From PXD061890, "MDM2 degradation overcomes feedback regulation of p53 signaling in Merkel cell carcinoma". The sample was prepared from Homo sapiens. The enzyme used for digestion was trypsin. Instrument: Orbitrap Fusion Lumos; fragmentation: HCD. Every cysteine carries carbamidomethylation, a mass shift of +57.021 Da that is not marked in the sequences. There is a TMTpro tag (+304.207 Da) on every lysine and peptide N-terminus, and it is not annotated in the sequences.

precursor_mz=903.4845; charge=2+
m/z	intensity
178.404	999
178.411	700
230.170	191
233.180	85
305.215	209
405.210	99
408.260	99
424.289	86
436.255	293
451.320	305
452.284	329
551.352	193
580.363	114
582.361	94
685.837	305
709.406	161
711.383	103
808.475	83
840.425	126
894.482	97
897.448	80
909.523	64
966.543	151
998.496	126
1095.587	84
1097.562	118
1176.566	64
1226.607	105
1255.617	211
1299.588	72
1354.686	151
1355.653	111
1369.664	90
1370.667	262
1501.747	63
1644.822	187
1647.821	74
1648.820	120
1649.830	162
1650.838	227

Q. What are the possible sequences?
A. FVCEGTVEEK
Estimated probability: 0.99

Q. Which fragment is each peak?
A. 452.284 is b1; 451.320 is y1; 1255.617 is y8; 305.215 is tag ion; 551.352 is b2; 709.406 is y3; 1354.686 is y9; 966.543 is y6; 840.425 is b4; 998.496 is b6; 1097.562 is b7; 580.363 is y2; 1355.653 is b9; 1226.607 is b8; 711.383 is b3; 894.482 is parent-H2O++; 424.289 is a1; 1095.587 is y7; 808.475 is y4; 897.448 is b5; 909.523 is y5

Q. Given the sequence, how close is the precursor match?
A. Calculation gives m/z 903.4836, hence an error of +1.0 ppm.

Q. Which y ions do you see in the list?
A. y1, y2, y3, y4, y5, y6, y7, y8 and y9.

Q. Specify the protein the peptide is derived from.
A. Transcription termination factor 2 (TTF2, Q9UNY4), residues 1116 to 1125.